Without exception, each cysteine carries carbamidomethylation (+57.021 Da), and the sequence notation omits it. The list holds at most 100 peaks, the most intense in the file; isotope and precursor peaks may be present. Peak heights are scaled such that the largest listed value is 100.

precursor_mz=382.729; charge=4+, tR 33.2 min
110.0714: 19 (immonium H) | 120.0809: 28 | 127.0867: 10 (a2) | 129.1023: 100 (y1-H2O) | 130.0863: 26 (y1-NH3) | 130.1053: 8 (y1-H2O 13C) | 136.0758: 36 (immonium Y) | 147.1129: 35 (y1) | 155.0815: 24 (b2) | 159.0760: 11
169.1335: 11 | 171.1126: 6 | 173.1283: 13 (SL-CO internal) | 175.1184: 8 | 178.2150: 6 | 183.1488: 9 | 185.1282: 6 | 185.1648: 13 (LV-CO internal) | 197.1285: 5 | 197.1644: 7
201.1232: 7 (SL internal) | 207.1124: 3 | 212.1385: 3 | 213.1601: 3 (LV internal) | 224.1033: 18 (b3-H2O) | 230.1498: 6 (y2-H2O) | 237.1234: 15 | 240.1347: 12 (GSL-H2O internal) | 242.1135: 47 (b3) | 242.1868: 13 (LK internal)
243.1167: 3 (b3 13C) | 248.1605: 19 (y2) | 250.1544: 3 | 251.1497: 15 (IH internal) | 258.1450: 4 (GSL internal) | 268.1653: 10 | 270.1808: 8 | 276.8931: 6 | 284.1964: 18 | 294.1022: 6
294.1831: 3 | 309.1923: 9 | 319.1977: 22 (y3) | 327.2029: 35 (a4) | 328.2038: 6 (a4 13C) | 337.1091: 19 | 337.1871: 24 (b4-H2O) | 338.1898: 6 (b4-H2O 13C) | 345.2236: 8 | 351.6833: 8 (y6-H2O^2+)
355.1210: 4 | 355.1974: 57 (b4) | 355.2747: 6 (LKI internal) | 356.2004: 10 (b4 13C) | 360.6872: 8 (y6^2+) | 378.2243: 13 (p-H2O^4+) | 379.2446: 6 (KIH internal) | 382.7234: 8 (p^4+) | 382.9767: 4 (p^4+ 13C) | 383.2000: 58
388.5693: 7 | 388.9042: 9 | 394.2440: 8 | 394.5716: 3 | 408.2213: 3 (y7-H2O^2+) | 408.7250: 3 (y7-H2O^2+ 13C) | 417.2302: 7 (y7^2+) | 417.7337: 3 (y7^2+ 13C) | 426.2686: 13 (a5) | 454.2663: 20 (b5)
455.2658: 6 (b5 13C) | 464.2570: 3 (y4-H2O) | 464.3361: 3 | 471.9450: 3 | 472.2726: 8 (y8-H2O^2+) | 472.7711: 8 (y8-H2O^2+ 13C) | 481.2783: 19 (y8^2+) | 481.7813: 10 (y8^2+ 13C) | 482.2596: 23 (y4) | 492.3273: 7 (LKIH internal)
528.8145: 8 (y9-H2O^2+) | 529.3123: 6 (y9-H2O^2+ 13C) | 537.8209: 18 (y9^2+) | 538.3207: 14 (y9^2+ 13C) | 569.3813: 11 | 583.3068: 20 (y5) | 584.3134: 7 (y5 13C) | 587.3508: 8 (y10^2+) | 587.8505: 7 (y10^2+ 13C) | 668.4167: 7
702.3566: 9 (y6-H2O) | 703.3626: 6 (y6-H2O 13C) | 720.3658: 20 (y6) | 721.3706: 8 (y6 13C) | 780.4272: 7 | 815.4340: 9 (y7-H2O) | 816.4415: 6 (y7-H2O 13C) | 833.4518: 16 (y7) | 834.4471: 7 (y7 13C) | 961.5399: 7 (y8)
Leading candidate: PGSLVLKIHTYATK
Confidence: secure, 99%
Lower-ranked matches: -
Mods: none
Elemental formula: C71H118N18O19
Calculated mass: 1526.8821 Da
Share of listed intensity explained: 74%
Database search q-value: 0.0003
Precursor neutral mass: 1526.887 Da
Residues whose order the peaks leave open: P1-G2

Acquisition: Spectra were acquired by HCD fragmentation; the instrument was Orbitrap Fusion ETD. Origin: chemical peptide synthesis.